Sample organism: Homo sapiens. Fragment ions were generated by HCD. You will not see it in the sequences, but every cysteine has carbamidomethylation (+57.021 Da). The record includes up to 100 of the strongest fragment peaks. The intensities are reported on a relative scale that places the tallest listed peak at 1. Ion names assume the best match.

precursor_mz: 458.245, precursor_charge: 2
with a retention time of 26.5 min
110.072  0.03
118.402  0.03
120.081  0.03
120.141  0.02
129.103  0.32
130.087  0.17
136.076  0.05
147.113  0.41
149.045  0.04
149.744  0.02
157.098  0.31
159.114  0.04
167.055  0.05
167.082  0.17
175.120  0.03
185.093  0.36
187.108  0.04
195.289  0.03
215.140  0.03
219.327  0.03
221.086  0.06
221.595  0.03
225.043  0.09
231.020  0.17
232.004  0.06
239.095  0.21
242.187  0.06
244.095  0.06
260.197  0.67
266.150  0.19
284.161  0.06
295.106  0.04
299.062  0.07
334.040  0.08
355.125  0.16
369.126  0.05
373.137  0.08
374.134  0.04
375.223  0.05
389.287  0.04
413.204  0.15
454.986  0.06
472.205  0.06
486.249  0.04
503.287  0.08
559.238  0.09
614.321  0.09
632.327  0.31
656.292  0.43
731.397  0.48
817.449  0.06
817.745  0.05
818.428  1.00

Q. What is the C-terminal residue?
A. Lysine [K].

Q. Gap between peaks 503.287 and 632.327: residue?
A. gap=129.040; residue=glutamine (Q) with deamidation; residue mass=129.043

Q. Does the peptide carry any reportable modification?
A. Yes, list deamidation on Q4.

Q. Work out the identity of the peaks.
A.
129.103: y1-H2O
130.087: y1-NH3
147.113: y1
157.098: a2
159.114: internal SV-CO
167.082: b2-H2O
185.093: b2
187.108: internal SV
242.187: y2-H2O
244.095: internal QD
260.197: y2
266.150: b3-H2O
284.161: b3
373.137: internal Q[Deamidated]QD
375.223: y3
413.204: b4
472.205: internal VQ[Deamidated]QD
503.287: y4
614.321: y5-H2O
632.327: y5
656.292: b6
731.397: y6
818.428: y7

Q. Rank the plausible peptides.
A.
1. PSVQ[Deamidated]QDIK (99%)